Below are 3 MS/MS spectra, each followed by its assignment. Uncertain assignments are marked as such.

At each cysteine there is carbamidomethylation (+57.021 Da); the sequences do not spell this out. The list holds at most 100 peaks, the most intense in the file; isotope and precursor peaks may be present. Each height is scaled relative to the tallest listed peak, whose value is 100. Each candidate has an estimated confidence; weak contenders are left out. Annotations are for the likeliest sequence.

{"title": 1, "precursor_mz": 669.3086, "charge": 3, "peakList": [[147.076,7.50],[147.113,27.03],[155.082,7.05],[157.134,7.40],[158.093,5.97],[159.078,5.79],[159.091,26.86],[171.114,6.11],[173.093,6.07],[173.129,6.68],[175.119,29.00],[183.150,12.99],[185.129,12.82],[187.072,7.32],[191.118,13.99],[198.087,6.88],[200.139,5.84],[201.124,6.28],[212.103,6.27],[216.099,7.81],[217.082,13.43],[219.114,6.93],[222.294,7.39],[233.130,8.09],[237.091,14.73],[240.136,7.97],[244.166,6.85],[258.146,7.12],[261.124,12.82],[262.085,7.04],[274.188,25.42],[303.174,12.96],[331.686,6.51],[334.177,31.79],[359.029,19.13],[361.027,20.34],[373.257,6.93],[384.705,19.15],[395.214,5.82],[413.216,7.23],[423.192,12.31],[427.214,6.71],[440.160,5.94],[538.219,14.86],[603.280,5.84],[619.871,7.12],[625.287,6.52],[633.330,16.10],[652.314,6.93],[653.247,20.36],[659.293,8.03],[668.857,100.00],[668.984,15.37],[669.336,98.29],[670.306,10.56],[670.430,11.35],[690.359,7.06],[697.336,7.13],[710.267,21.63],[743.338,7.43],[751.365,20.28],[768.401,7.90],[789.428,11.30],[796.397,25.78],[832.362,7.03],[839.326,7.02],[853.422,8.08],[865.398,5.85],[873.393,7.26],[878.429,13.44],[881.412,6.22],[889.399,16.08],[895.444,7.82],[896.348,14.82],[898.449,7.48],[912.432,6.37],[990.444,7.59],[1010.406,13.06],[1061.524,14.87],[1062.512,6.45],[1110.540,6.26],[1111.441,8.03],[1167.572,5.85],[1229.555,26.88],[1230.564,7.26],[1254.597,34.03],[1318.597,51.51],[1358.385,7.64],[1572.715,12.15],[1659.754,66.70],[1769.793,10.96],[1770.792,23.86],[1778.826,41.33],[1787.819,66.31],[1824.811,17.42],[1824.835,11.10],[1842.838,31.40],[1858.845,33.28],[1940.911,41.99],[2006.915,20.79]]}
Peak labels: none
First choice: unknown

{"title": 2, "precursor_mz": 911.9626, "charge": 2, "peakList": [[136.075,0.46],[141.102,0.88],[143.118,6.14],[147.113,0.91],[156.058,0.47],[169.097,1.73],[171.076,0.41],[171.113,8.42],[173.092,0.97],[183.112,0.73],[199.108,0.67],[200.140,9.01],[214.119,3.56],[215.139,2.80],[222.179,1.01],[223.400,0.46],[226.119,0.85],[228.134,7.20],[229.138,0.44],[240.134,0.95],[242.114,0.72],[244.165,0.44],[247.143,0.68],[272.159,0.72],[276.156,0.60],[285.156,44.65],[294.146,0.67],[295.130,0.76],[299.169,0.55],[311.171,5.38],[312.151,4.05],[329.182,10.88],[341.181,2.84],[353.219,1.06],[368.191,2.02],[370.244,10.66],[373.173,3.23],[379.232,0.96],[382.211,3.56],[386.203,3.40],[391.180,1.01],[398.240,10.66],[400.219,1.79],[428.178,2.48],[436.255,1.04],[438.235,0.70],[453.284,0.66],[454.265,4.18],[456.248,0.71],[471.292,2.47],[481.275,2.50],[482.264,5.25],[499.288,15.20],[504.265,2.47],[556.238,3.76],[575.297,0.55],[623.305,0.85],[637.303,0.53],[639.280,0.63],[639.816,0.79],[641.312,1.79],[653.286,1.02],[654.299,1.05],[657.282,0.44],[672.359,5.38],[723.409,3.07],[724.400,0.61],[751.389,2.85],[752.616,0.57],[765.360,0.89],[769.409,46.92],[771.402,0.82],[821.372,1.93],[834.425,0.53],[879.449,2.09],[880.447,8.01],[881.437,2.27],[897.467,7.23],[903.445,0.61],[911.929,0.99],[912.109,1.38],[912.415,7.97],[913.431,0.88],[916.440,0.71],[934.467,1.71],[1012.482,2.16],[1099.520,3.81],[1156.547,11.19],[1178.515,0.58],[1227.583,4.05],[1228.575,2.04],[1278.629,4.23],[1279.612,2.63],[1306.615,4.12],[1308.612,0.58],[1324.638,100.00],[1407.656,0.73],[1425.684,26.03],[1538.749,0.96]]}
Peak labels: y_1 = 147.113; y_2 = 276.156; y_3 = 391.180; y_4 = 504.265; y_6 = 672.359; y_7 = 769.409; y_8 = 897.467; y_10 = 1099.520; y_11 = 1156.547; y_12 = 1227.583; y_13 = 1324.638; y_14 = 1425.684; b_2 = 171.113; b_3 = 285.156; b_4 = 398.240; b_5 = 499.288; b_8 = 724.400; y_3-H2O = 373.173; y_8-H2O = 879.449; y_8-NH3 = 880.447; y_13-H2O = 1306.615; b_5-H2O = 481.275; b_5-NH3 = 482.264; a_2 = 143.118; a_4 = 370.244; a_5 = 471.292; precursor-NH3 2+ = 903.445; PA-CO internal = 141.102; PA internal = 169.097; TP internal = 199.108; NI-CO internal = 200.140; VN internal = 214.119; IT internal = 215.139; QP internal = 226.119; NI internal = 228.134; NIT-H2O internal = 311.171; NIT internal = 329.182; PPAL internal = 379.232; SDQP internal = 428.178; PAGSDQ internal = 556.238; PPALS[Formyl]E internal = 623.305; NI internal isotope = 229.138
First choice: AVNITPAGSDQPPALS[Formyl]EK
Reliability: 90%
Runners-up: none
Chemical formula: C78H127N21O29
Calculated mass: 1821.9109 Da
Residues the ladder does not order: A1-V2, S9-D10, P13-A14

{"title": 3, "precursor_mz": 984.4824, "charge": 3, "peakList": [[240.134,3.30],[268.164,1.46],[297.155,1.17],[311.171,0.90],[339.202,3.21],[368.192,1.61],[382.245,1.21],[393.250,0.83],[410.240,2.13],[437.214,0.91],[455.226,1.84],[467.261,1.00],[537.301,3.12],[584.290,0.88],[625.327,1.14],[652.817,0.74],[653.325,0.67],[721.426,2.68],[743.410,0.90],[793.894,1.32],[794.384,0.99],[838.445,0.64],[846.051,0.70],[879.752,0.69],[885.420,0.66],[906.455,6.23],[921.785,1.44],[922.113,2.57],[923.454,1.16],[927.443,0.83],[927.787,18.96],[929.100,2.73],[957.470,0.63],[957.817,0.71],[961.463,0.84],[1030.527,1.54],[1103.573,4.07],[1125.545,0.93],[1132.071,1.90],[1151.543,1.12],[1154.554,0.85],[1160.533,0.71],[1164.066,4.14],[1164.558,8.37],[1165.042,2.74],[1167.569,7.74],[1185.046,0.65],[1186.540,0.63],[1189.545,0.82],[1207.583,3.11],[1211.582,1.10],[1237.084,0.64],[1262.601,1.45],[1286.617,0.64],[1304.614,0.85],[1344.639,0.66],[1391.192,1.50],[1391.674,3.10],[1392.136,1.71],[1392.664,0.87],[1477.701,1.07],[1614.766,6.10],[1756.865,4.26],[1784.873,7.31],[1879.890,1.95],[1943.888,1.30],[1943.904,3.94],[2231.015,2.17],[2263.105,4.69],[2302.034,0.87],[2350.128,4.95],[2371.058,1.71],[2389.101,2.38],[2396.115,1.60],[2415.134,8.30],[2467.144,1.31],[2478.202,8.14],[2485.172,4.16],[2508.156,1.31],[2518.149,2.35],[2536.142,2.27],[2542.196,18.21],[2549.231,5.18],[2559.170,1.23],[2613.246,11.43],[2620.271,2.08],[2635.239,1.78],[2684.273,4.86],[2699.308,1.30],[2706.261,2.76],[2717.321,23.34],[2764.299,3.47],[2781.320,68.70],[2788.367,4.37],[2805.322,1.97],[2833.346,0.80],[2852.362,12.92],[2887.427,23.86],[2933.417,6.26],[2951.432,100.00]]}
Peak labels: none
First choice: unknown

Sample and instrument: The sample analysed here came from Sordaria macrospora. The study asks which proteins interact with the putative nucleoporin POM33 in Sordaria macrospora, and whether it anchors the STRIPAK complex. TagRFP-T pulldowns from a POM33-TagRFP-T complemented deletion strain were compared with a free TagRFP-T control strain, with three biological replicates in two independent experiments, followed by label-free quantification. Proteins were digested with trypsin. The instrument used was Q Exactive HF. Charge deconvolution was applied to those fragments whose charge was readable.